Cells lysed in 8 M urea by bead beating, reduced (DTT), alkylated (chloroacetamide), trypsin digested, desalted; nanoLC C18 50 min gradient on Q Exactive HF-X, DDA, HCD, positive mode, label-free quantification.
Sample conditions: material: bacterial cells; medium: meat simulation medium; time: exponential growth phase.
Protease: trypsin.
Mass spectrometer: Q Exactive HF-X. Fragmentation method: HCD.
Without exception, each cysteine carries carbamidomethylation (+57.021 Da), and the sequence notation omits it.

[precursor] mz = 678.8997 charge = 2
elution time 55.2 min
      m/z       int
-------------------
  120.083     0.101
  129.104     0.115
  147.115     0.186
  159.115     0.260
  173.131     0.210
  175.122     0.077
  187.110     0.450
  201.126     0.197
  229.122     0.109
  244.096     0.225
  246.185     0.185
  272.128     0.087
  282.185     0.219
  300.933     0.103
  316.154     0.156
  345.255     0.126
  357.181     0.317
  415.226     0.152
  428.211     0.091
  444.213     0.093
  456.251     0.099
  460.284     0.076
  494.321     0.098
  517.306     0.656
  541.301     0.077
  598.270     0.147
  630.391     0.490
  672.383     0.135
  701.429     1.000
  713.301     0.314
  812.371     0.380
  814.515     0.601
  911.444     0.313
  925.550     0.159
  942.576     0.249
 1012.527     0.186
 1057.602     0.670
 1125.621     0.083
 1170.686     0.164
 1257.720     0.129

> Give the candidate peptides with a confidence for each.
- VSIDQLAIGDVVK (prob. 99%)

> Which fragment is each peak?
129.104 -> y1-H2O, 147.115 -> y1, 159.115 -> a2, 173.131 -> int(SI-CO), 187.110 -> b2, 201.126 -> int(SI), 229.122 -> int(ID), 244.096 -> int(DQ), 246.185 -> y2, 272.128 -> int(GDV), 282.185 -> b3-H2O, 316.154 -> int(SID), 345.255 -> y3, 357.181 -> int(IDQ), 415.226 -> b4, 444.213 -> int(SIDQ), 460.284 -> y4, 517.306 -> y5, 630.391 -> y6, 701.429 -> y7, 814.515 -> y8, 925.550 -> y9-NH3, 942.576 -> y9, 1057.602 -> y10, 1170.686 -> y11, 1257.720 -> y12